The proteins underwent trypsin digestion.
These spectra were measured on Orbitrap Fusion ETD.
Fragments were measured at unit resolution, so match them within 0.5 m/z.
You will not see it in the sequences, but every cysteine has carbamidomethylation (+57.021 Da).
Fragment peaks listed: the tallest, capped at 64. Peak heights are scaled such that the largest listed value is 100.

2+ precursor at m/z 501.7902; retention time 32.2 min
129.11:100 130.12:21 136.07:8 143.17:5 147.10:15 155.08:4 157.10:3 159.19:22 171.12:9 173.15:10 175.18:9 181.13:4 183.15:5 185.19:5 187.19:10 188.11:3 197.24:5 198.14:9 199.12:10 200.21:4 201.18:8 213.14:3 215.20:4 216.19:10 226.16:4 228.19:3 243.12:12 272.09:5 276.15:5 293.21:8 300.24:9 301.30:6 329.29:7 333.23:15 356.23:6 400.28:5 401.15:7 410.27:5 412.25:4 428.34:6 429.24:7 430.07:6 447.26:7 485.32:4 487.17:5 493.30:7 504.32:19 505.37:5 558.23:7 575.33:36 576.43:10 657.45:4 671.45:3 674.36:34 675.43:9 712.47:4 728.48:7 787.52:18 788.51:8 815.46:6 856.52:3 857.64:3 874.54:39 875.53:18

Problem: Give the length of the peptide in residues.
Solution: 9 residues long.

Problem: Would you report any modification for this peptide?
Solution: No reportable modification.

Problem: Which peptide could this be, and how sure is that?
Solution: KSIVAGNWK
Conf.: very strong

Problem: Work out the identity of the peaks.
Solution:
mz,ion
129.11,y1-H2O
147.10,y1
159.19,imm W
198.14,b2-H2O
199.12,b2-NH3
216.19,b2
329.29,b3
333.23,y2
410.27,b4-H2O
428.34,b4
447.26,y3
504.32,y4
505.37,y4 iso1
575.33,y5
576.43,y5 iso1
657.45,y6-NH3
674.36,y6
675.43,y6 iso1
787.52,y7
788.51,y7 iso1
874.54,y8
875.53,y8 iso1

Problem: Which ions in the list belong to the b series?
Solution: b2, b3 and b4.

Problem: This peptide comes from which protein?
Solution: Triosephosphate isomerase (tpiA, A0ABY0LFS2, Flavobacterium anhuiense), residues 3 to 11; the same sequence is also encoded elsewhere (other genes: 1).